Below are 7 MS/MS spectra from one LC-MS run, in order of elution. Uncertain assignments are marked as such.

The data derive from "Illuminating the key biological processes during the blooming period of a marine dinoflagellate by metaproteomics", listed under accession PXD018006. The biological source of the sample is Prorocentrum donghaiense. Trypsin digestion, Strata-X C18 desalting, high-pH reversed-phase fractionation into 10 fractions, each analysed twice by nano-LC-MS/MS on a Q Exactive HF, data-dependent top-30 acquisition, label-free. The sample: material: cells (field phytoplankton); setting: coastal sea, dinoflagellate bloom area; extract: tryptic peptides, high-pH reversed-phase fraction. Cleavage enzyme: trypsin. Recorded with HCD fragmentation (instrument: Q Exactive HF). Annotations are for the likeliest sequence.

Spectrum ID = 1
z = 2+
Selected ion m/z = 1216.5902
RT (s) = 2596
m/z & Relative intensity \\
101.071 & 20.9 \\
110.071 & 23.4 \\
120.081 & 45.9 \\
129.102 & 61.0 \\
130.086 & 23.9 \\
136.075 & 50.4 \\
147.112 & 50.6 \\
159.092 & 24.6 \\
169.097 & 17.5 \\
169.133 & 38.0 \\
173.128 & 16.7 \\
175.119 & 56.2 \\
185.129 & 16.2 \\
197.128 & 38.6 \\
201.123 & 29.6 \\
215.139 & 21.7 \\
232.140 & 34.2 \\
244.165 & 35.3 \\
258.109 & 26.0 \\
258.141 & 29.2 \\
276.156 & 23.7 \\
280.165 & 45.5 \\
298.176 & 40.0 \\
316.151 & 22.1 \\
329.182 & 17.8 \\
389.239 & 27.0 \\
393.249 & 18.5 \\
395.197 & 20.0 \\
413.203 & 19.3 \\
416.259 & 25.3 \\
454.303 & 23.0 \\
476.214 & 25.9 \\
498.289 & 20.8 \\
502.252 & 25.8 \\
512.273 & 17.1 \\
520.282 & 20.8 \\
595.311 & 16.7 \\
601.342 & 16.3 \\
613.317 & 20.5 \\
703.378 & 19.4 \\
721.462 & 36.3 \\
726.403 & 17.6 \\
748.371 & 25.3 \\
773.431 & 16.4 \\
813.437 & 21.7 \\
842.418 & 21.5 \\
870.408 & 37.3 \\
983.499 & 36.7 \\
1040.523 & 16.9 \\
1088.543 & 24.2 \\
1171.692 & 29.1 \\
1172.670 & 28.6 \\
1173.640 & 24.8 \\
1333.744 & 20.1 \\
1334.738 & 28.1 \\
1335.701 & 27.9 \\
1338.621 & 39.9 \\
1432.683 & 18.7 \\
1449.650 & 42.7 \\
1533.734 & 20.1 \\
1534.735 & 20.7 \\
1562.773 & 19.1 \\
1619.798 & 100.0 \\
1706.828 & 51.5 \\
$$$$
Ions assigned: {"129.102": "y1-H2O", "147.112": "y1", "120.081": "F immonium", "1449.650": "y13", "870.408": "b8", "983.499": "b9", "258.141": "y2-H2O", "389.239": "y3", "476.214": "b4", "748.371": "y6", "130.086": "y1-NH3", "276.156": "y2", "110.071": "H immonium", "316.151": "internal-EVS", "842.418": "a8", "101.071": "Q immonium", "520.282": "y4", "1562.773": "y14", "1040.523": "b10"}
Possible peptides:
1) FAQEVSAHLGGPFDEVNNMIEK: 90%

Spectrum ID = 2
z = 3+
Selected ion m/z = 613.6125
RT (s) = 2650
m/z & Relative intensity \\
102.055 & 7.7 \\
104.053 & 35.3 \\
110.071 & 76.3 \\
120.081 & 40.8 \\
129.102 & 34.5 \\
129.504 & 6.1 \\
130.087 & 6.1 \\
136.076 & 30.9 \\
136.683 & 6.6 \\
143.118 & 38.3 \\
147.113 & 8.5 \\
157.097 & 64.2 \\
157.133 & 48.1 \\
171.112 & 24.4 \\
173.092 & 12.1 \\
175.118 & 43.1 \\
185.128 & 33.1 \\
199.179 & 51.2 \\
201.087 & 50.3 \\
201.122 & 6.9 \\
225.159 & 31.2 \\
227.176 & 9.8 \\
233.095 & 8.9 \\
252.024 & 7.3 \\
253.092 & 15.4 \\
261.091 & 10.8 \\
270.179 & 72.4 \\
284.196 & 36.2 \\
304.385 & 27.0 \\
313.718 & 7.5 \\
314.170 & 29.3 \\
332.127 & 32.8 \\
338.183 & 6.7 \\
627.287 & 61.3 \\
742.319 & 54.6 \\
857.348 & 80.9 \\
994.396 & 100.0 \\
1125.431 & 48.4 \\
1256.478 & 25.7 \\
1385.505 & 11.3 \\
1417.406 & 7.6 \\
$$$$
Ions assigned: {"994.396": "y8", "857.348": "y7", "110.071": "H immonium", "270.179": "b3", "157.097": "b2", "627.287": "y5", "742.319": "y6", "199.179": "internal-IL-CO", "201.087": "internal-AE", "1125.431": "y9", "157.133": "internal-LA-CO", "175.118": "y1", "143.118": "internal-GI-CO", "284.196": "internal-GIL", "104.053": "M immonium", "129.102": "a2", "185.128": "internal-LA", "332.127": "internal-AEM", "136.076": "Y immonium", "314.170": "internal-LAE", "1256.478": "y10", "171.112": "internal-GI", "253.092": "internal-HD", "173.092": "internal-AE-CO", "1385.505": "y11", "261.091": "internal-EM", "227.176": "internal-IL", "233.095": "internal-TM", "102.055": "E immonium", "338.183": "y2"}
Possible peptides:
1) VGILAEMMHDDGTMYR: 50%
2) VGLLAEMMHDDGTMYR: 50%
I/L variants: identical fragment masses.

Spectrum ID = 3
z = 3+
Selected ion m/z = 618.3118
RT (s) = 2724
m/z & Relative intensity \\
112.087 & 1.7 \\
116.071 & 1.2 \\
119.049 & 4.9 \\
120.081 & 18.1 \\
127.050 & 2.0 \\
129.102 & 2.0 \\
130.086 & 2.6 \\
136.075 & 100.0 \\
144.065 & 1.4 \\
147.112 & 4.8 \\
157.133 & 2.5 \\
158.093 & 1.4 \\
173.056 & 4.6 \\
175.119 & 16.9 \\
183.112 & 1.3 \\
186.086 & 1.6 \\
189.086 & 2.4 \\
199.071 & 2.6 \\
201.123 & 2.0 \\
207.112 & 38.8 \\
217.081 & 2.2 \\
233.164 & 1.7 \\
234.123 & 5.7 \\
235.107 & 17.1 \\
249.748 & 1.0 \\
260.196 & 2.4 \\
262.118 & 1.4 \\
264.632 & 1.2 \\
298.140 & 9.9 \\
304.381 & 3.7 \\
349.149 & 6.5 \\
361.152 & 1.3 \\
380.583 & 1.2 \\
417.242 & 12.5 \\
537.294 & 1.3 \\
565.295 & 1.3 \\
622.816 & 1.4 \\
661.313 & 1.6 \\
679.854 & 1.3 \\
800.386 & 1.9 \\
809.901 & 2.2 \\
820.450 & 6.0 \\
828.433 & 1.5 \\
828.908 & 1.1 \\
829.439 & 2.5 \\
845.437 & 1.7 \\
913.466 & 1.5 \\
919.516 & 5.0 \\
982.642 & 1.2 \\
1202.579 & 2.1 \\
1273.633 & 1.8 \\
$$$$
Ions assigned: {"136.075": "Y immonium", "207.112": "a2", "120.081": "F immonium", "235.107": "b2", "175.119": "y1", "417.242": "y3", "349.149": "b3", "234.123": "internal-NF-CO", "809.901": "y13 2+", "800.386": "y6-NH3", "845.437": "y14 2+", "112.087": "R-NH3 immonium", "661.313": "y5", "186.086": "internal-AN", "913.466": "y7-NH3", "158.093": "y1-NH3", "262.118": "internal-NF", "622.816": "y10 2+", "565.295": "y9 2+"}
Possible peptides:
1) YANFLDQALREDLER: 99%

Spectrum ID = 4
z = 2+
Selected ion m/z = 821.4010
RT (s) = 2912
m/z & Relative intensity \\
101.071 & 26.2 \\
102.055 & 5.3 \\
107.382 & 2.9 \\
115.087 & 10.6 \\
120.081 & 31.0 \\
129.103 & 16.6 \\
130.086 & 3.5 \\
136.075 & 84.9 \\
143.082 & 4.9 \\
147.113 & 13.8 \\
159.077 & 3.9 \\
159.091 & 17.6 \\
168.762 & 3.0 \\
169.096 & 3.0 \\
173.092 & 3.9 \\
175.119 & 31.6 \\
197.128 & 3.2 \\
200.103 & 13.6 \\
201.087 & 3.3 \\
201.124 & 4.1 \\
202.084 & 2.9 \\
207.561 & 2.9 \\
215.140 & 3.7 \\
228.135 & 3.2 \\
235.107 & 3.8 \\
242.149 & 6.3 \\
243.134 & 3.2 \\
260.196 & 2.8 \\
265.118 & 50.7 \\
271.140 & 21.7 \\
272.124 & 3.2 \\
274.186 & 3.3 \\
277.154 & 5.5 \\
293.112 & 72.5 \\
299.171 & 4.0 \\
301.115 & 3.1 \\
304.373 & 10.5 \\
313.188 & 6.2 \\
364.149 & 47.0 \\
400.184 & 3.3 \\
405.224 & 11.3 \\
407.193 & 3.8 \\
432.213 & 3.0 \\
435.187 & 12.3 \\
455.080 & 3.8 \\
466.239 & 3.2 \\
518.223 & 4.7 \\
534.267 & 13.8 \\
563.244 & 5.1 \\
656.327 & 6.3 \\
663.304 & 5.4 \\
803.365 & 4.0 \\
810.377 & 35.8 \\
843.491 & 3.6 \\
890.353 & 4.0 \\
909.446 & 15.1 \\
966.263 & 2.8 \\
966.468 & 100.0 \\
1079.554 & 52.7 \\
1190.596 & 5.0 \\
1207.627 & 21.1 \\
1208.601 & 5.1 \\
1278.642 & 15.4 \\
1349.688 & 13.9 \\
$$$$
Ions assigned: {"966.468": "y8", "136.075": "Y immonium", "293.112": "b2", "1079.554": "y9", "265.118": "a2", "364.149": "b3", "810.377": "y6", "175.119": "y1", "120.081": "F immonium", "101.071": "Q immonium", "271.140": "internal-AAQ", "1278.642": "y11", "909.446": "y7", "1349.688": "y12", "534.267": "y4", "200.103": "internal-AQ", "435.187": "b4", "405.224": "y3", "115.087": "internal-AA-CO", "242.149": "internal-QL", "313.188": "internal-AQL", "663.304": "y5", "102.055": "E immonium", "563.244": "b5", "1190.596": "y10-NH3", "143.082": "internal-AA", "299.171": "internal-QLG", "173.092": "internal-EA-CO", "407.193": "a4", "400.184": "internal-EAAQ", "201.087": "internal-EA", "274.186": "y2", "272.124": "internal-EAA"}
Possible peptides:
1) YEAAQLGVFEEMVR: 99%

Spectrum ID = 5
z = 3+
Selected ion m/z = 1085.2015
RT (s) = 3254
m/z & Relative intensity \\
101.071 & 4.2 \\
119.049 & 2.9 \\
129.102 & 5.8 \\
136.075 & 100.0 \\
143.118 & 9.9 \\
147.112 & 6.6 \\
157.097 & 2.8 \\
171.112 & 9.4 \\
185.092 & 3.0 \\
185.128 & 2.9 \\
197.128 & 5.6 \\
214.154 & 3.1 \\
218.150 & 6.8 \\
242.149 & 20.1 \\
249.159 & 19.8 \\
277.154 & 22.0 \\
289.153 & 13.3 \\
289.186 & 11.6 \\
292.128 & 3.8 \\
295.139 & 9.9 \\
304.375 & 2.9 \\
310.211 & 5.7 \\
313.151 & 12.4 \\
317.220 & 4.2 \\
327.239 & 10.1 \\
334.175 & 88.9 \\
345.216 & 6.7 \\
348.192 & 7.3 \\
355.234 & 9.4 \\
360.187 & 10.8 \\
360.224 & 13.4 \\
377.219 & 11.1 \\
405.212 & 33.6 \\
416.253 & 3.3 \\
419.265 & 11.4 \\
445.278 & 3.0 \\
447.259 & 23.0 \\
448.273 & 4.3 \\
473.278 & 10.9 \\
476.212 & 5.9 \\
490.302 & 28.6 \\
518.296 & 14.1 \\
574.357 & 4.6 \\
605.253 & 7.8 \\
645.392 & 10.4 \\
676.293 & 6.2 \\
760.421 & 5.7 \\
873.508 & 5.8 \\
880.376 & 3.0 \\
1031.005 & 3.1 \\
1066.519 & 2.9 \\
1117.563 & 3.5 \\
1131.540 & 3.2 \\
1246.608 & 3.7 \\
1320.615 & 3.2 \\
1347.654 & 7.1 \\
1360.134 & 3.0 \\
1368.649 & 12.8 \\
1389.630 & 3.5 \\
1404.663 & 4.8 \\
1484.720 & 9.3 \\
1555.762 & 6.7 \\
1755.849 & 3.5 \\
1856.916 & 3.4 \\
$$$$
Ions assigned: {"136.075": "Y immonium", "334.175": "b3", "490.302": "a5", "447.259": "b4", "277.154": "internal-IY", "249.159": "internal-IY-CO", "518.296": "b5", "360.224": "y4", "1368.649": "y26 2+", "313.151": "internal-PSQ", "289.186": "y3", "419.265": "a4", "645.392": "y7", "143.118": "a2", "295.139": "internal-PSQ-H2O", "171.112": "b2", "1484.720": "y14", "605.253": "internal-PSQYE", "348.192": "internal-YLA", "1347.654": "y13", "218.150": "y2", "1555.762": "y15", "147.112": "y1", "676.293": "internal-PSQYEA", "476.212": "internal-PSQY", "129.102": "y1-H2O", "873.508": "y9", "760.421": "y8", "574.357": "y6", "101.071": "Q immonium", "292.128": "internal-QY", "1246.608": "y12", "1117.563": "y11", "1856.916": "y18", "1031.005": "y20 2+", "185.092": "internal-PS", "1360.134": "y26-NH3 2+", "185.128": "internal-LA", "1066.519": "y21 2+", "157.097": "internal-PS-CO"}
Possible peptides:
1) GIYLAPSQYEAGFTSLAHTEEDIDATIAAAK: 99%

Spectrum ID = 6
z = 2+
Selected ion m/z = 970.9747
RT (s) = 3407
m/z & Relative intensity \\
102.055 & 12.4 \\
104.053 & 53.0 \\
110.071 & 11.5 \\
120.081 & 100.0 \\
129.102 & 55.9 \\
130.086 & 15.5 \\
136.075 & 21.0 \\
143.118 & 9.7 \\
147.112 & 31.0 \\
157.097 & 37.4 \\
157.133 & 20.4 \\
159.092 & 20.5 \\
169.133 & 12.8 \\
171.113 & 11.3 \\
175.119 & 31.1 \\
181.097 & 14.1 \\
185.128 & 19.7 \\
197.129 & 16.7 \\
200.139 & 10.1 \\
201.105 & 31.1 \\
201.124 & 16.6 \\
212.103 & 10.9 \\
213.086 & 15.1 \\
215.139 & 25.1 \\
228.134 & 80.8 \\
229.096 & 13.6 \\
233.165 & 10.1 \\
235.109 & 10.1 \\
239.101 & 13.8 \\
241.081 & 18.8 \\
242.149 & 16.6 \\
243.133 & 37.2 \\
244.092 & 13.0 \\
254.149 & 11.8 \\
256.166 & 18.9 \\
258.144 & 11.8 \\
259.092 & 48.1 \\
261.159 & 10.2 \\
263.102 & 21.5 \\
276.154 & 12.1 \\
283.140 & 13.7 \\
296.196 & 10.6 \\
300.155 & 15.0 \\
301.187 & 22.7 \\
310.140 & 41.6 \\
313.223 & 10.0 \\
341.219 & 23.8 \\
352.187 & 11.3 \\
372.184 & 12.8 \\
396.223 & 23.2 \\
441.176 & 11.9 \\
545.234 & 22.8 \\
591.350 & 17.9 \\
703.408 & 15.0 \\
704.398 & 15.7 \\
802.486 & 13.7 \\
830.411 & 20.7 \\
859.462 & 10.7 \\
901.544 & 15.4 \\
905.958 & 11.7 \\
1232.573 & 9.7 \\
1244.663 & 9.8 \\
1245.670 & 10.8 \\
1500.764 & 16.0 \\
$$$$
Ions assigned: {"129.102": "y1-H2O", "104.053": "M immonium", "201.105": "a2", "147.112": "y1", "159.092": "W immonium", "1500.764": "y12", "130.086": "y1-NH3", "229.096": "b2", "102.055": "E immonium", "276.154": "y2", "441.176": "b4", "258.144": "y2-H2O"}
Possible peptides:
1) MPPDPVVLMQEWLEEK: 90%

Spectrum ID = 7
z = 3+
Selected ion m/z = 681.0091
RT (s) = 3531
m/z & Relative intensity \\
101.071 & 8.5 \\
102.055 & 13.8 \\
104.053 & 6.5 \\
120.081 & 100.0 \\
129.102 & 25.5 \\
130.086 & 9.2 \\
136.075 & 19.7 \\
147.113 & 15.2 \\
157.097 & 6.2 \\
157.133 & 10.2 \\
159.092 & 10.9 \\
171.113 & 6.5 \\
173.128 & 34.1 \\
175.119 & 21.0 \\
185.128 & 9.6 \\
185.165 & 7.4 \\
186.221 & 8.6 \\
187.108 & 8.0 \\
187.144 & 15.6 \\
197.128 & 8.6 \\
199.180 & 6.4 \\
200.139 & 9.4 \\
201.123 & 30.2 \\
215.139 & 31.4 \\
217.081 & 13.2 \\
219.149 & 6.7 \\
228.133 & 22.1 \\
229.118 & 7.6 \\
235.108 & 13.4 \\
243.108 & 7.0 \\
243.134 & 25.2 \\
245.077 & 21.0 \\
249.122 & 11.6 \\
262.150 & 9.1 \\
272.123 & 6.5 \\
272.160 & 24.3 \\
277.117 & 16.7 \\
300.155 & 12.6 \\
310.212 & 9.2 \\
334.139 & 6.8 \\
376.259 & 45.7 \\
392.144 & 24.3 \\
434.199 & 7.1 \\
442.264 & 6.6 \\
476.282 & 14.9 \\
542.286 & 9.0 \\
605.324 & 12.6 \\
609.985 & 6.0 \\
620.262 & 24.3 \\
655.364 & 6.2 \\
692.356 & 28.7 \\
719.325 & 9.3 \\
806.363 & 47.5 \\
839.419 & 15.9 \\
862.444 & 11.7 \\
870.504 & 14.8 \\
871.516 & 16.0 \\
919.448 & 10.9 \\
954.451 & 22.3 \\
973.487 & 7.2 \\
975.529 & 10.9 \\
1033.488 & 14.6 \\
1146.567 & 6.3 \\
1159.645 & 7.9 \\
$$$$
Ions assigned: {"120.081": "F immonium", "215.139": "a2", "692.356": "y6", "243.134": "b2", "954.451": "y8", "175.119": "y1", "839.419": "y7", "476.282": "y4", "102.055": "E immonium", "605.324": "y5", "300.155": "internal-IEG", "262.150": "y2", "542.286": "b5", "334.139": "internal-FEG", "272.123": "internal-GVD", "655.364": "b6"}
Possible peptides:
1) IEIEGLFEGVDFSETLSR: 99%